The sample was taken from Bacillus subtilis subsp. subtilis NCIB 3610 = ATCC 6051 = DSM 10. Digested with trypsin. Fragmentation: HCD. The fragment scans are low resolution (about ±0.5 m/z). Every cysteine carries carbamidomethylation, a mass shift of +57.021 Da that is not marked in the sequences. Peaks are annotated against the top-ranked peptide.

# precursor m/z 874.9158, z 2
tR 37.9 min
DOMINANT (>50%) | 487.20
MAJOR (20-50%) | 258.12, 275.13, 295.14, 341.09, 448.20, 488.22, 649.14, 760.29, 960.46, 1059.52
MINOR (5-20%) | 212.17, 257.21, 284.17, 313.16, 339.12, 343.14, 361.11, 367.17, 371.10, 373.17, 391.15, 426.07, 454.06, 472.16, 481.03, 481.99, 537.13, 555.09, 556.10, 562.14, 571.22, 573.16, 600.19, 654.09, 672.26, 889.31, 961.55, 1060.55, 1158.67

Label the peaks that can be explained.
257.21 is y2-H2O, 258.12 is b3, 275.13 is y2, 361.11 is a4, 371.10 is b4-H2O, 373.17 is y3-NH3, 472.16 is b5-H2O, 481.03 is y8^2, 487.20 is y4, 488.22 is y4 M+1, 573.16 is b6-H2O, 600.19 is y5, 672.26 is b7-H2O, 760.29 is y6, 889.31 is y7, 960.46 is y8, 961.55 is y8 M+1, 1059.52 is y9, 1060.55 is y9 M+1, 1158.67 is y10

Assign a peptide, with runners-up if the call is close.
1) EAGMTTVVAECLPDQK (99%)

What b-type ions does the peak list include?
b3.